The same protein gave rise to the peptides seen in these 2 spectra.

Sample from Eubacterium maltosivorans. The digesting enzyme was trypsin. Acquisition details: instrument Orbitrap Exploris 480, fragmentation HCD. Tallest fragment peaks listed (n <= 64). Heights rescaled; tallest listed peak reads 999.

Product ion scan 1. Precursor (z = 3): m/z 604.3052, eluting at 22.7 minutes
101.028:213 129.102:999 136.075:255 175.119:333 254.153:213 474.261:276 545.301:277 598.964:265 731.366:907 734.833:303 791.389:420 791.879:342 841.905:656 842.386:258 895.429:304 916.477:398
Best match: KTIEEMYGKDAAEAVR - secure, 99%
Annotation: immonium Y = 136.075 | y_1 = 175.119 | y_4 = 474.261 | y_5 = 545.301 | y_7 = 731.366 | y_13++ = 734.833 | y_14++ = 791.389 | y_15++ = 841.905 | b_7 = 895.429 | y_9 = 916.477

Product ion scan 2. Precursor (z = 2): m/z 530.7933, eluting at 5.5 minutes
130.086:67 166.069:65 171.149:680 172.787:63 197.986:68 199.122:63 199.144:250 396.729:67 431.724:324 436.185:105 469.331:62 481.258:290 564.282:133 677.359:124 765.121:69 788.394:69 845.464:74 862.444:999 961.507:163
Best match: VVGQIKEGCK - secure, 99%
Annotation: y_1-NH3 = 130.086 | a_2 = 171.149 | b_2 = 199.144 | y_8++ = 431.724 | y_4 = 436.185 | y_9++ = 481.258 | y_5 = 564.282 | y_6 = 677.359 | y_7-NH3 = 788.394 | y_8 = 862.444 | y_9 = 961.507

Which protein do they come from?
Triosephosphate isomerase (tpiA, A0A4P9CB37).

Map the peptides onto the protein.
VVGQIKEGCK (143-152), KTIEEMYGKDAAEAVR (190-205).

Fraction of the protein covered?
In residues: 26 of 246, or 11%.